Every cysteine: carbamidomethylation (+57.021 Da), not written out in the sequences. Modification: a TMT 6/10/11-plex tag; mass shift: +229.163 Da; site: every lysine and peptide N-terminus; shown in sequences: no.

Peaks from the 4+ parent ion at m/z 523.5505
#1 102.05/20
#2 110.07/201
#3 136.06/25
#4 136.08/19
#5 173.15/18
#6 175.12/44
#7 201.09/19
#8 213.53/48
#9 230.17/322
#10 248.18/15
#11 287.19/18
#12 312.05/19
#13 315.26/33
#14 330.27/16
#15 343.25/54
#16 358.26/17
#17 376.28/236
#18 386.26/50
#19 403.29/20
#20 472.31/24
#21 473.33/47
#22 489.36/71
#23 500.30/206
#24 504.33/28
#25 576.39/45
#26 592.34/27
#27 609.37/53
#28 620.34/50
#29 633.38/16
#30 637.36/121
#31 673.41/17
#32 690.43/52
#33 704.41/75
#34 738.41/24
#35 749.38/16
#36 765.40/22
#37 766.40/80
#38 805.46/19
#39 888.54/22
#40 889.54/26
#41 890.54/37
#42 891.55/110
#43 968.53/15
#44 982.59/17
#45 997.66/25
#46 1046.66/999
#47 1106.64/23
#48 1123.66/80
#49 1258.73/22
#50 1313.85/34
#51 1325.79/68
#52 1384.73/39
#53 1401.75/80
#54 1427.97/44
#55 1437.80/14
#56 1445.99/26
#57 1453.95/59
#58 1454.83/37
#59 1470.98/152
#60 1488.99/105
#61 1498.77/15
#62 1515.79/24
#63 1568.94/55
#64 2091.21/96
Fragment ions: y1 +K (376.28) | y2 +L (489.36) | y3 +S (576.39) | y4 +N (690.43) | y5 +D (805.46) | y6 +Y (968.53) | y7 +K (1325.79) | y8 +E (1454.83) | b1 +G (287.19) | b2 +V (386.26) | b3 +N (500.30) | b4 +H (637.36) | b5 +E (766.40) | b6 +K (1123.66) | b8 +YD (1401.75) | b9 +N (1515.79) | y4-NH3 (673.41) | y8-NH3 (1437.80) | b4-NH3 (620.34) | b5-NH3 (749.38) | b6-NH3 (1106.64) | b8-NH3 (1384.73) | b9-NH3 (1498.77) | a2 (358.26) | a3 (472.31) | a4 (609.37) | a5 (738.41) | internal EKYD (765.40) | Imm-E (102.05) | Imm-H (110.07) | Imm-Y (136.08) | tag ion (230.17)
Interpretation: GVNHEKYDNSLK, probability 0.99
Intensity explained: 47%
Backbone bonds with an ion: 11 of 11
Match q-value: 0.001
Measured neutral mass: 2090.173 Da

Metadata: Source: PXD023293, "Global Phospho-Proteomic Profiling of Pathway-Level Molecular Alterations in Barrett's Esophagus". The material is from Homo sapiens. Conditions of this sample: material: esophageal biopsy; multiplexed: Barrett's esophagus, paired adjacent normal and non-Barrett's control biopsies. Protease used: trypsin. Tandem mass spectra were obtained on Q Exactive HF-X. The peak lists were processed by MaxQuant, which moves fragments of known charge to their 1+ m/z.